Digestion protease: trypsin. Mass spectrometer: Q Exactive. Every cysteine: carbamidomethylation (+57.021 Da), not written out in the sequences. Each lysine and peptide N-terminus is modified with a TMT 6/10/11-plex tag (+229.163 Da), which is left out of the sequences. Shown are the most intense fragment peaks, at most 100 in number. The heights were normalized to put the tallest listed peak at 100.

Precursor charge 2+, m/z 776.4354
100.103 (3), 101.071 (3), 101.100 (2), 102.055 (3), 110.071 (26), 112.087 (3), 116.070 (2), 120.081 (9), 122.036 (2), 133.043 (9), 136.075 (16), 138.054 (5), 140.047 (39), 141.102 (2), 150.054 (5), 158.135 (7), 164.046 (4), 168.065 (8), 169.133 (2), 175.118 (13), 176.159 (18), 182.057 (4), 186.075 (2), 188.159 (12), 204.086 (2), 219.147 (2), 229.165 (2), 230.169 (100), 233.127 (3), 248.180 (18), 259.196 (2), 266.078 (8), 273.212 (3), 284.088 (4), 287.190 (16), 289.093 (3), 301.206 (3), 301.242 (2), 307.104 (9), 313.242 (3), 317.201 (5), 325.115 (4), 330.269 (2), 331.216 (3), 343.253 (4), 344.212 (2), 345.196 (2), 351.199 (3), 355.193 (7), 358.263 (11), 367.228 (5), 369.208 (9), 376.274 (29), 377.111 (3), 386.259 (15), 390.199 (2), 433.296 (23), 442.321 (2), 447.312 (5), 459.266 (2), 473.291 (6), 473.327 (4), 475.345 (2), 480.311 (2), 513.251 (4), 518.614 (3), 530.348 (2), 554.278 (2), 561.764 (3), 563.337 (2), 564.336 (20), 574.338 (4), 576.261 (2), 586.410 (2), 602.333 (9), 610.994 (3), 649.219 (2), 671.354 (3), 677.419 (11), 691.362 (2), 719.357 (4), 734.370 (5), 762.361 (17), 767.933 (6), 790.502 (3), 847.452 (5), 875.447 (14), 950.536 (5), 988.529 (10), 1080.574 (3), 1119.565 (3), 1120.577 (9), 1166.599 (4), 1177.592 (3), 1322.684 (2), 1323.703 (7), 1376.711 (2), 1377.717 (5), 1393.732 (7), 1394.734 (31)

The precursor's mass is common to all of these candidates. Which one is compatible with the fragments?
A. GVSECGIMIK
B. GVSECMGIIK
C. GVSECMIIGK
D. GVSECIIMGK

Candidate D, GVSECIIMGK. Series b and y, matched ions: 9 for A, 9 for B, 11 for C and 15 for D.

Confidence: 0.99
Interpreted peaks: 102.06 is Imm-E, 133.04 is Imm-C(cam), 230.17 is tag ion, 259.20 is a1, 287.19 is b1, 358.26 is a2, 376.27 is y1, 377.11 is internal SEC, 386.26 is b2, 433.30 is y2, 473.29 is b3, 564.34 is y3, 574.34 is a4, 602.33 is b4, 677.42 is y4, 734.37 is a5, 762.36 is b5, 790.50 is y5, 847.45 is a6, 875.45 is b6, 950.54 is y6, 988.53 is b7, 1119.57 is b8, 1166.60 is y8